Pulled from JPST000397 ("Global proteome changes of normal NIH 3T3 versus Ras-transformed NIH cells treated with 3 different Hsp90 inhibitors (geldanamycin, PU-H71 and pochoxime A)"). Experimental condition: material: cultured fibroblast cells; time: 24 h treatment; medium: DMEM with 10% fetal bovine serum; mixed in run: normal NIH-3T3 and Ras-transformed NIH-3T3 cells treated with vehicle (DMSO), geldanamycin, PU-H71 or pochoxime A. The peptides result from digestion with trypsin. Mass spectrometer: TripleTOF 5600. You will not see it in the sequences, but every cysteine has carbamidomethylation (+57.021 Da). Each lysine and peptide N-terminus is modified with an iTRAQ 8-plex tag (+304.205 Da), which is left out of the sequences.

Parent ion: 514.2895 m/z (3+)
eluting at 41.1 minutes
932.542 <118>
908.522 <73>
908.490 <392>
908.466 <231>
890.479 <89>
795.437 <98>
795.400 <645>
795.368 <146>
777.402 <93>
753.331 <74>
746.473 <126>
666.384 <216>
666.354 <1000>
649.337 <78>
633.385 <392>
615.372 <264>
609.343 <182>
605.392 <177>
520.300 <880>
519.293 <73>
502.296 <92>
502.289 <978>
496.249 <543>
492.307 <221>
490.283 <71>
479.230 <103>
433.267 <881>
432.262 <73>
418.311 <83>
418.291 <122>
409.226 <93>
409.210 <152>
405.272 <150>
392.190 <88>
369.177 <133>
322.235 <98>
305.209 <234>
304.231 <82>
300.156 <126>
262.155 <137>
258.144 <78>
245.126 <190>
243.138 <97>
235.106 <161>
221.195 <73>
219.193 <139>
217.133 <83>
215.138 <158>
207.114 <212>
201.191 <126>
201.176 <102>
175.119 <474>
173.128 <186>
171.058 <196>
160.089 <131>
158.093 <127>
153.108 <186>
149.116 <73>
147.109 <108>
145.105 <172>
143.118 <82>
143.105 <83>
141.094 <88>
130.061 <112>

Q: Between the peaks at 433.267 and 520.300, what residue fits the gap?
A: Observed 87.033, residue mass 87.032, matched to serine (S).

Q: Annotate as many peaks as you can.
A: 175.119 y1 +R; 262.155 y2 +S; 409.226 y3 +F; 496.249 y4 +S; 609.343 y5 +L; 666.354 y6 +G; 795.400 y7 +E; 908.490 y8 +L; 433.267 b1 +Q; 520.300 b2 +S; 633.385 b3 +I; 746.473 b4 +L; 932.542 b6 +EG; 158.093 y1-NH3; 245.126 y2-NH3; 392.190 y3-NH3; 479.230 y4-NH3; 649.337 y6-NH3; 777.402 y7-H2O; 890.479 y8-H2O; 502.289 y9-H2O++; 502.296 b2-H2O; 615.372 b3-H2O; 405.272 a1; 492.307 a2; 605.392 a3; 207.114 internal SF-CO; 235.106 internal SF; 258.144 internal GLS; 300.156 internal LEG

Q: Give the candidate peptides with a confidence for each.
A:
* QSILEGLSFSR	confident, 99%

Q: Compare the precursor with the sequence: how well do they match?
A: The calculated m/z equals 514.2927; accordingly, the error equals -6.3 ppm.

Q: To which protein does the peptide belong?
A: Constitutive coactivator of PPAR-gamma-like protein 1 (FAM120A, Q6A0A9), residues 838 to 848.

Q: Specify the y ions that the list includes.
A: y1, y2, y3, y4, y5, y6, y7 and y8.